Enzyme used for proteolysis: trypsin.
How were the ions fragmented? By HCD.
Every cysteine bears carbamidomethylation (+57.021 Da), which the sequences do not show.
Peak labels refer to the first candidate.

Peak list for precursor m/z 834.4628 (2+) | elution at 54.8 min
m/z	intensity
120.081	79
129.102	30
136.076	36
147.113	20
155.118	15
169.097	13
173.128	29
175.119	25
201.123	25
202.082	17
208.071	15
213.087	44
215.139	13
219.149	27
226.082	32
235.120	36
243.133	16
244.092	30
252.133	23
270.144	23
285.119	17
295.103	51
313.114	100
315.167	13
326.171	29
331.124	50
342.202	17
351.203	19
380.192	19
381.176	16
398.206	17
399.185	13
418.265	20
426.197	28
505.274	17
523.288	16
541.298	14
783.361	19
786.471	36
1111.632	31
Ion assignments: {"147.113": "y1 +K", "418.265": "y4 +TAV", "786.471": "y8", "1111.632": "y11 +PDI", "244.092": "b2 +EN", "331.124": "b3 +S", "129.102": "y1-H2O", "226.082": "b2-H2O", "313.114": "b3-H2O", "426.197": "b4-H2O", "252.133": "int PAT-H2O", "270.144": "int PAT", "315.167": "int NSI", "326.171": "int LPD", "541.298": "int PATVTA"}
Sequences that fit:
#1 ENSILPDIPATVTAVK, 90%
Mods: none
Molecular formula: C74H126N18O25
Matched intensity: 44%
Backbone bonds with an ion: 6 of 15
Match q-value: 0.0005
Precursor neutral mass: 1666.911 Da
Residues whose order the peaks leave open: E1-N2, P6-I8, P9-V12, T13-V15